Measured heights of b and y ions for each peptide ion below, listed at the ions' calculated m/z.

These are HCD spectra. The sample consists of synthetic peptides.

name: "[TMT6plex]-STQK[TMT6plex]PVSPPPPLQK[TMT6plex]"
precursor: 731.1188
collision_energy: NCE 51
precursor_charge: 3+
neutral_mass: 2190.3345
mz_values: [317.202, 357.739, 376.276, 406.266, 418.250, 452.287, 454.792, 500.813, 503.318, 504.334, 546.308, 550.347, 593.863, 617.418, 642.390, 714.471, 811.524, 844.511, 903.566, 908.577, 1000.619, 1005.629, 1099.688]
intensity_values: [54, 11, 84, 23, 56, 100, 1, 16, 3, 87, 77, 24, 15, 41, 3, 89, 58, 3, 15, 12, 2, 2, 2]
ann: ["b1", "y4++", "y1", "y5++", "b2", "b4++", "y6++", "b5++", "y7++", "y2", "b3", "b6++", "b7++", "y3", "b8++", "y4", "y5", "b12++", "b4", "y6", "b5", "y7", "b6"]

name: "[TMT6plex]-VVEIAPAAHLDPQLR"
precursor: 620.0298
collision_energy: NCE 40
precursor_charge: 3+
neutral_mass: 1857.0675
mz_values: [175.119, 288.203, 329.239, 428.307, 439.746, 475.264, 513.314, 557.350, 559.309, 628.341, 670.434, 673.388, 741.471, 838.524, 878.484, 909.561, 949.521, 980.598, 1020.559, 1117.611]
intensity_values: [10, 2, 11, 11, 7, 1, 100, 52, 2, 7, 29, 2, 35, 2, 5, 6, 3, 5, 2, 4]
ann: ["y1", "y2", "b1", "b2", "y7++", "y8++", "y4", "b3", "y10++", "y5", "b4", "b11++", "b5", "b6", "y7", "b7", "y8", "b8", "y9", "y10"]

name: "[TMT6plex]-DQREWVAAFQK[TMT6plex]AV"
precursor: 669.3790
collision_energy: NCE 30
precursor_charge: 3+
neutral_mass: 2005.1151
mz_values: [118.086, 189.123, 315.182, 345.197, 379.703, 411.258, 472.743, 473.256, 522.277, 546.381, 557.796, 593.314, 666.849, 674.440, 730.878, 767.441, 821.508, 831.470, 892.545, 963.582, 1062.651, 1114.584, 1185.621, 1248.730]
intensity_values: [1, 2, 10, 84, 13, 4, 17, 4, 23, 27, 31, 44, 29, 32, 22, 5, 24, 100, 20, 19, 4, 4, 5, 4]
ann: ["y1", "y2", "b3++", "b1", "b4++", "y5++", "b5++", "b2", "b6++", "y3", "b7++", "b8++", "b9++", "y4", "b10++", "y11++", "y5", "y12++", "y6", "y7", "y8", "b7", "b8", "y9"]

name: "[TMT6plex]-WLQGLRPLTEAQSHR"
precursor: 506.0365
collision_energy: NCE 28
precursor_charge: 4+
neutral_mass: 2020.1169
mz_values: [156.593, 175.119, 200.109, 264.138, 299.656, 312.178, 364.178, 398.883, 399.210, 416.250, 492.303, 498.271, 519.770, 527.268, 529.334, 597.371, 598.306, 616.342, 647.895, 682.873, 712.417, 714.414, 727.348, 746.903, 747.935, 803.445, 811.964, 855.480]
intensity_values: [2, 18, 11, 9, 25, 15, 4, 4, 76, 10, 21, 18, 4, 53, 24, 36, 40, 3, 49, 21, 100, 9, 6, 4, 43, 2, 6, 3]
ann: ["y2++", "y1", "y3++", "y4++", "y5++", "y2", "y6++", "y10+++", "y3", "b1", "b6++", "y13+++", "y9++", "y4", "b2", "b8++", "y5", "b14+++", "b9++", "y12++", "b10++", "b4", "y6", "y13++", "b11++", "y14++", "b12++", "b13++"]

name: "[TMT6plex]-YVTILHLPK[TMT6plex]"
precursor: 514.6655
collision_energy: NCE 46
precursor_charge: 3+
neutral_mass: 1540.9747
mz_values: [237.168, 376.276, 393.234, 473.328, 492.302, 586.413, 593.350, 706.434, 819.518]
intensity_values: [4, 37, 26, 100, 32, 6, 88, 54, 21]
ann: ["y2++", "y1", "b1", "y2", "b2", "y3", "b3", "b4", "b5"]

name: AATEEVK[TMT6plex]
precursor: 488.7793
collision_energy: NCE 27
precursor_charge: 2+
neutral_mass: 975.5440
mz_values: [143.081, 244.129, 373.172, 376.276, 417.742, 475.344, 502.214, 601.283, 604.387, 733.429, 834.477]
intensity_values: [9, 17, 8, 100, 28, 87, 13, 8, 88, 31, 9]
ann: ["b2", "b3", "b4", "y1", "y5++", "y2", "b5", "b6", "y3", "y4", "y5"]

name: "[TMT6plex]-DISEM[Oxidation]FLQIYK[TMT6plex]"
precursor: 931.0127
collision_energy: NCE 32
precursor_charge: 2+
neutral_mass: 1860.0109
mz_values: [345.197, 376.276, 458.281, 539.339, 545.313, 652.423, 674.356, 780.482, 821.391, 893.566, 968.460, 1040.634, 1081.544, 1187.670, 1209.602, 1322.686, 1403.744, 1485.750, 1516.828]
intensity_values: [68, 74, 47, 100, 26, 58, 58, 53, 21, 32, 26, 26, 26, 11, 32, 16, 11, 5, 5]
ann: ["b1", "y1", "b2", "y2", "b3", "y3", "b4", "y4", "b5", "y5", "b6", "y6", "b7", "y7", "b8", "b9", "y9", "b10", "y10"]

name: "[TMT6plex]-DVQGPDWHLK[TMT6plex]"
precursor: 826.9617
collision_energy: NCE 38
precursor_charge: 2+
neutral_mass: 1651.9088
mz_values: [345.197, 376.276, 444.266, 489.360, 512.792, 541.303, 572.324, 582.785, 626.419, 629.346, 654.867, 726.398, 812.498, 841.425, 927.525, 1024.578, 1027.505, 1081.599, 1164.564, 1209.658, 1277.648, 1308.726]
intensity_values: [93, 85, 45, 78, 3, 5, 52, 5, 49, 31, 4, 3, 59, 100, 6, 12, 24, 25, 23, 4, 8, 8]
ann: ["b1", "y1", "b2", "y2", "y6++", "y7++", "b3", "b8++", "y3", "b4", "y9++", "b5", "y4", "b6", "y5", "y6", "b7", "y7", "b8", "y8", "b9", "y9"]

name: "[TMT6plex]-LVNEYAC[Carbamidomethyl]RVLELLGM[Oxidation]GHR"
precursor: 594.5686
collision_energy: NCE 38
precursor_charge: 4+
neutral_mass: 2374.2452
mz_values: [175.119, 258.621, 287.132, 312.178, 343.254, 343.674, 369.199, 442.323, 516.235, 556.366, 573.256, 618.324, 667.858, 685.408, 686.340, 724.400, 728.879, 764.398, 788.921, 845.463, 848.472, 902.005, 919.509, 930.516]
intensity_values: [10, 2, 5, 3, 9, 5, 11, 9, 4, 11, 32, 8, 9, 20, 7, 15, 3, 7, 100, 28, 2, 2, 2, 2]
ann: ["y1", "y4++", "y5++", "y2", "b1", "y6++", "y3", "b2", "y4", "b3", "y5", "b8++", "b9++", "b4", "y6", "b10++", "y12++", "y13++", "b11++", "b12++", "b5", "b13++", "b6", "b14++"]